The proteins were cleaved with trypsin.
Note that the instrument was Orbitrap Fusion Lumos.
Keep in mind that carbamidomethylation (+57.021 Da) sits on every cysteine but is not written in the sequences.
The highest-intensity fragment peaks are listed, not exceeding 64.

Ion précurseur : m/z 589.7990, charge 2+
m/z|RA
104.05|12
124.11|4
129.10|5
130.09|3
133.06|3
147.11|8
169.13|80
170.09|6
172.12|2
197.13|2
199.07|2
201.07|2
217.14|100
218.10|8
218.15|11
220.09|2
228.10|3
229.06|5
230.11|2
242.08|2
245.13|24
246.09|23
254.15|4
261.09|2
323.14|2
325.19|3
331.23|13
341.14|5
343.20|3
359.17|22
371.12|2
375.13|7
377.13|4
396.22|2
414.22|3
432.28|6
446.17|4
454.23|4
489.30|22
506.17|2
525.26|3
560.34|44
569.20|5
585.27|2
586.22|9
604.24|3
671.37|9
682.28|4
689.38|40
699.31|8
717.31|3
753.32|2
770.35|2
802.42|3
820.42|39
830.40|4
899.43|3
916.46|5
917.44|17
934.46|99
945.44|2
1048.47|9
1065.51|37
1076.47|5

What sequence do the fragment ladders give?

Charge 2+ and m/z 589.7990 put the neutral mass of the precursor at 1177.583 Da.

y series | from C-terminus | start H2O + H+ (19.018):
y1 147.11: +128.09 = K
y2 218.15: +71.04 = A
y3 331.23: +113.08 = L/I
y4 432.28: +101.05 = T
y5 489.30: +57.02 = G
y6 560.34: +71.04 = A
y7 689.38: +129.04 = E
y8 820.42: +131.04 = M
y9 934.46: +114.04 = N
y10 1065.51: +131.05 = M
Subtract the last y ion from the whole peptide (MH+): 113.08 = L/I

The b ladder begins at 1.007 (a proton) and is read from the N-terminus:
b2 245.13: +244.12 = possibly F + P, or L/I + M (order not shown)
b3 359.17: +114.04 = N

Result: IMNMEAGTLAK, 1177.584 Da (calculated). The mass differences alone cannot distinguish L from I.

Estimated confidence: almost certain
Annotated peaks:
147.11: y1
218.15: y2
331.23: y3
432.28: y4
489.30: y5
560.34: y6
689.38: y7
820.42: y8
934.46: y9
1065.51: y10
245.13: b2
359.17: b3
129.10: y1-H2O
130.09: y1-NH3
671.37: y7-H2O
802.42: y8-H2O
916.46: y9-H2O
917.44: y9-NH3
1048.47: y10-NH3
217.14: a2
218.10: internal-MN-CO
230.11: internal-AGT
246.09: internal-MN
261.09: internal-ME
343.20: internal-AGTL
375.13: internal-NME
377.13: internal-MNM
446.17: internal-NMEA
506.17: internal-MNME
104.05: immonium M